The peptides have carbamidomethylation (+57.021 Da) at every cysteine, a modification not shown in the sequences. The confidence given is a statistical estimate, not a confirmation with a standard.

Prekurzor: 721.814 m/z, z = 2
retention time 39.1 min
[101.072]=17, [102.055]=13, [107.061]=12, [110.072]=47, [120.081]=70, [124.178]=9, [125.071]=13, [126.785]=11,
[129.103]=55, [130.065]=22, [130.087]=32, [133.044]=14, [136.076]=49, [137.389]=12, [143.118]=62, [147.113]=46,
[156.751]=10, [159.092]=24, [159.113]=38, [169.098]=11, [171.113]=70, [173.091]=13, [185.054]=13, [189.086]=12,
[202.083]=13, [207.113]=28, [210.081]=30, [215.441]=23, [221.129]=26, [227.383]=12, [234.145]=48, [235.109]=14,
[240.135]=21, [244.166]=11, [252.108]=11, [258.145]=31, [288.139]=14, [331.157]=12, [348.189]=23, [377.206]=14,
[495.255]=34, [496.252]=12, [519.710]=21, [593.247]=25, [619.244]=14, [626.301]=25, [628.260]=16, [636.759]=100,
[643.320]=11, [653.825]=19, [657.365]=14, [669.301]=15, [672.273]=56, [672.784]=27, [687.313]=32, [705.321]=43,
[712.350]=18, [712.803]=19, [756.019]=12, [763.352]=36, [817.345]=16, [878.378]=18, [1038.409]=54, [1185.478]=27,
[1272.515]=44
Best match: VASFCDHMFNSK
Certainty: high, 99%
Elemental formula: C62H91N17O19S2
Bonds covered: 11 of 11
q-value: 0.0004
Explained peaks: y1 = 147.113, y2 = 234.145, y3 = 348.189, y4 = 495.255, y5 = 626.301, y6 = 763.352, y7 = 878.378, y8 = 1038.409, y8 2+ = 519.710, y9 = 1185.478, y9 2+ = 593.247, y10 = 1272.515, y10 2+ = 636.759, y11 2+ = 672.273, b2 = 171.113, b3 = 258.145, b7 = 817.345, y1-H2O = 129.103, y1-NH3 = 130.087, y3-NH3 = 331.157, b3-H2O = 240.135, a2 = 143.118, p-H2O 2+ = 712.803, internal-NS = 202.083, internal-SF-CO = 207.113, internal-SF = 235.109, imm. H = 110.072, imm. F = 120.081, imm. C(cam) = 133.044

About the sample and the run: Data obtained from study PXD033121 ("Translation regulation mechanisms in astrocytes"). organism=Mus musculus. Protein cleavage by trypsin. Instrument: Q Exactive HF (fragmentation by HCD).